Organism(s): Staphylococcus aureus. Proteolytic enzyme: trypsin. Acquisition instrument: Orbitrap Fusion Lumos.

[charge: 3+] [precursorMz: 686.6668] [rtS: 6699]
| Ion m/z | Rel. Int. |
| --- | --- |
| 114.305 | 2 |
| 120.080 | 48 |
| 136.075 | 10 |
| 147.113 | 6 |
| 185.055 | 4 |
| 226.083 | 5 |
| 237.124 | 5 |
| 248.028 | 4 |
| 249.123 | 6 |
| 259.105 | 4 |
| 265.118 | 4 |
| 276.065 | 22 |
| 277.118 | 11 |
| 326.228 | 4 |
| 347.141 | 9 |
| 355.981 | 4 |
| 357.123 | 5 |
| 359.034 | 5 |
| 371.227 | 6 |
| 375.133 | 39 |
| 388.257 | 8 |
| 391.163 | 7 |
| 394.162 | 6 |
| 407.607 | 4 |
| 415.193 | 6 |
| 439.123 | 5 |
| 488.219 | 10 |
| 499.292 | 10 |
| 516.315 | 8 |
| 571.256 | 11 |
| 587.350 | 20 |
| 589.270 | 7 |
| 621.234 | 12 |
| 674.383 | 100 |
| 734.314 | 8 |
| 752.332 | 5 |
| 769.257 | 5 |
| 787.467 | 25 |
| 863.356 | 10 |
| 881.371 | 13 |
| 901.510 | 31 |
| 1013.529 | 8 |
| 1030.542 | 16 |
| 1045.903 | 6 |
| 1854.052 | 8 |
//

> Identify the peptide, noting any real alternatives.
C(cam)DVITYEFENISAQQLK
ID confidence: near certain
Also possible: none in contention

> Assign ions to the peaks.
[(120.080, "imm F"), (136.075, "imm Y"), (147.113, "y1"), (237.124, "internal-TY-CO"), (249.123, "internal-EF-CO"), (265.118, "internal-TY"), (276.065, "b2"), (277.118, "internal-EF"), (347.141, "a3"), (357.123, "b3-H2O"), (371.227, "y3-NH3"), (375.133, "b3"), (388.257, "y3"), (391.163, "internal-FEN"), (394.162, "internal-TYE"), (415.193, "internal-SAQQ"), (488.219, "b4"), (499.292, "y4-NH3"), (516.315, "y4"), (571.256, "b5-H2O"), (587.350, "y5"), (589.270, "b5"), (674.383, "y6"), (734.314, "b6-H2O"), (752.332, "b6"), (787.467, "y7"), (863.356, "b7-H2O"), (881.371, "b7"), (901.510, "y8"), (1013.529, "y9-NH3"), (1030.542, "y9")]

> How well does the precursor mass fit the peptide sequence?
The calculated value is m/z 686.6665, and the resulting error is +0.5 ppm.

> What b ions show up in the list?
b2, b3, b4, b5, b6 and b7.

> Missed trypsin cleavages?
Zero.

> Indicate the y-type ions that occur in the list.
y1, y3, y4, y5, y6, y7, y8 and y9.